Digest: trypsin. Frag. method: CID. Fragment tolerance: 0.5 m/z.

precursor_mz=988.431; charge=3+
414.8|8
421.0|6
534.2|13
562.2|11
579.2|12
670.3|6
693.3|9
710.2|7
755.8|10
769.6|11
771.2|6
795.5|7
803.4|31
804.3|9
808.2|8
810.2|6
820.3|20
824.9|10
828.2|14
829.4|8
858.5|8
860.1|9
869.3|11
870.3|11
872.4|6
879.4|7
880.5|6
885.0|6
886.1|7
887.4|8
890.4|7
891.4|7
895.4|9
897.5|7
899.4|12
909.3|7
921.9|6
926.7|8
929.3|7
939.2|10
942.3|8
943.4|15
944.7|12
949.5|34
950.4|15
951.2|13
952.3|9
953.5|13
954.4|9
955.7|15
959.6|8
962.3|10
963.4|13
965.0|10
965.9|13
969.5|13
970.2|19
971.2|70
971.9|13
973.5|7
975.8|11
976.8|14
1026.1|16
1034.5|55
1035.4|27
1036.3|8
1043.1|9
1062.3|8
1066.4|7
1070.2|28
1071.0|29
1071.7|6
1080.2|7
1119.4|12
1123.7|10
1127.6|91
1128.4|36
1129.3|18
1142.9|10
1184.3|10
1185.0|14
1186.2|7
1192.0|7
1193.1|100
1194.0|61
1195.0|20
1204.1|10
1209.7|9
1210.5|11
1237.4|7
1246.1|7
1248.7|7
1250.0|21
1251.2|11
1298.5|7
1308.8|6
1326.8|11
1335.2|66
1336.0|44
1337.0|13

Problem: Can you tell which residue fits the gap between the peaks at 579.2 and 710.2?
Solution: gap=131.0; residue=methionine (M); residue mass=131.0

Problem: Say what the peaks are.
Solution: 670.3 is y6, 771.2 is y7 +T, 828.2 is y8 +G, 414.8 is y8++, 1062.3 is y10 +SF, 769.6 is y14++, 869.3 is y16++ +SI, 949.5 is y17++ +C[+57.0215], 1034.5 is y19++ +GL, 1070.2 is y20++ +A, 1127.6 is y21++ +D, 1193.1 is y22++ +M, 1250.0 is y23++ +L, 1335.2 is y25++ +GN, 579.2 is b5, 710.2 is b6 +M, 953.5 is b9 +DAG, 1066.4 is b10 +L, 693.3 is b6-NH3, 808.2 is b7-NH3, 879.4 is b8-NH3, 829.4 is y8 isotope, 954.4 is b9 isotope

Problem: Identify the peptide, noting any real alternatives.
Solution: FFGNLMDAGLC[+57.0215]SIC[+57.0215]GEESFGTGSDHVR [secure]

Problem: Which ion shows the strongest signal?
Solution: The signal at m/z 1193.1 is annotated y22++: the last 22 residues (MDAGLCSICGEESFGTGSDHVR), charge 2+.

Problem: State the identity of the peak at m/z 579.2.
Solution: m/z 579.2 = b5; the first 5 residues (FFGNL), charge 1+.

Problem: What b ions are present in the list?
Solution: b5, b6, b9 and b10.